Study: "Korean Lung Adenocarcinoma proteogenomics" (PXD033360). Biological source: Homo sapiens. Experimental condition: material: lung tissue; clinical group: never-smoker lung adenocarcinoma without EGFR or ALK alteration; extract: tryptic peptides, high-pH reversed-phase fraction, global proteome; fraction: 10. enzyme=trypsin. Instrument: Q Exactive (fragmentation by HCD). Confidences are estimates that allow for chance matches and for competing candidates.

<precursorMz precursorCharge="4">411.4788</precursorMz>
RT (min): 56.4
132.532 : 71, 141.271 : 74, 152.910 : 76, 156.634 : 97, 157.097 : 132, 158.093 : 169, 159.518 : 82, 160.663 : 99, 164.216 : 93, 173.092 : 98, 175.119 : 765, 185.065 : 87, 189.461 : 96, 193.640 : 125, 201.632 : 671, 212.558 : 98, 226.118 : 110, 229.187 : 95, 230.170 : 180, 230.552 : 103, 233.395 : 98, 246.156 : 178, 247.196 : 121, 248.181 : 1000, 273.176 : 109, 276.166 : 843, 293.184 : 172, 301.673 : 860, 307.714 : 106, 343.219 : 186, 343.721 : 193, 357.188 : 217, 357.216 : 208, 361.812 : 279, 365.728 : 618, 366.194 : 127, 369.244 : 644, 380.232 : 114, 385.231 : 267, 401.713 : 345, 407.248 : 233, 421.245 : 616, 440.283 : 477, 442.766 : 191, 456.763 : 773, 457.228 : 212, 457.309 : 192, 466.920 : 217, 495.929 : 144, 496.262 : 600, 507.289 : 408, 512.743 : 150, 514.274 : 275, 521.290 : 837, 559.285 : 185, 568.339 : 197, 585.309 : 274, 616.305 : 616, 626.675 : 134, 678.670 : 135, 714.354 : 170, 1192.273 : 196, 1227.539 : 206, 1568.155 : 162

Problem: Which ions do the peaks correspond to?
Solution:
175.119,y1 +R
246.156,y2 +A
201.632,y3²⁺ +R
301.673,y5²⁺ +AE
366.194,y6²⁺ +E
401.713,y7²⁺ +A
193.640,b1²⁺ +[+229.1629]-R
457.309,b2 +A
293.184,b3²⁺ +Q
357.216,b4²⁺ +Q
421.245,b5²⁺ +Q
456.763,b6²⁺ +A
521.290,b7²⁺ +E
158.093,y1-NH3
385.231,y3-NH3
514.274,y4-NH3
585.309,y5-NH3
714.354,y6-NH3
357.188,y6-H2O²⁺
457.228,y8-NH3²⁺
440.283,b2-NH3
568.339,b3-NH3
230.170,intact tag

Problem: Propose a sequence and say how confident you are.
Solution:
#1 [+229.1629]-RAQQQAEAERAR | 99%

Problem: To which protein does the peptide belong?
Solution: Plectin (PLEC, Q15149), residues 1750 to 1761.

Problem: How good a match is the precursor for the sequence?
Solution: Computed m/z 411.4788, giving -0.1 ppm error.

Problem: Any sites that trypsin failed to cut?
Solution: Number missed: 2, directly after R1 and R10.